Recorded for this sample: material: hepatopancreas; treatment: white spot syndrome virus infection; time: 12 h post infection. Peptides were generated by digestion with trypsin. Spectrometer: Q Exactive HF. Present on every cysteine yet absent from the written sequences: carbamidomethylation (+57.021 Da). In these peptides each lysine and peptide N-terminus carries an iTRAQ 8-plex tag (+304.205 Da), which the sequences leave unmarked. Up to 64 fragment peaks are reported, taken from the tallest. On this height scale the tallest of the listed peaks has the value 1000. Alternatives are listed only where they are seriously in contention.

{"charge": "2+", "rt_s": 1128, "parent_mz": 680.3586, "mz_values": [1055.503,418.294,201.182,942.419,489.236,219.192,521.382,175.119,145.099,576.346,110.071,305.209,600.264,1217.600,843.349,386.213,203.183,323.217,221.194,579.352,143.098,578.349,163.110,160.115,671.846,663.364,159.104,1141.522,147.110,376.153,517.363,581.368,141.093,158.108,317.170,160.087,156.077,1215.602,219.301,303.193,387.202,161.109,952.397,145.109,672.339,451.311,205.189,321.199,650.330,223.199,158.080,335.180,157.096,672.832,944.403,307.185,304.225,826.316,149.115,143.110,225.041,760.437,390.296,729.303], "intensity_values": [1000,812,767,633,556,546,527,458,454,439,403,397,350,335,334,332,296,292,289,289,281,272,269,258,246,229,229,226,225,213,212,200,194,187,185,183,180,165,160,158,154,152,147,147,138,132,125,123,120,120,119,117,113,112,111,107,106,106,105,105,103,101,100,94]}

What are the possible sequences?
LVNEGHCAR
Conf.: confident, 99%

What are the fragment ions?
110.071 -> imm H; 175.119 -> y1; 305.209 -> intact tag; 390.296 -> a1; 418.294 -> b1; 517.363 -> b2; 600.264 -> y5; 671.846 -> prec-17^2+; 729.303 -> y6; 760.437 -> b4; 826.316 -> y7-17; 843.349 -> y7; 942.419 -> y8

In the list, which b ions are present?
b1, b2 and b4.

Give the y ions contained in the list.
y1, y5, y6, y7 and y8.

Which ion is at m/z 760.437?
The peak at m/z 760.437 belongs to b4, i.e. the first 4 residues (LVNE), charge 1+.

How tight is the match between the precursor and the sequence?
The expected m/z is 680.3589, making the error -0.4 ppm.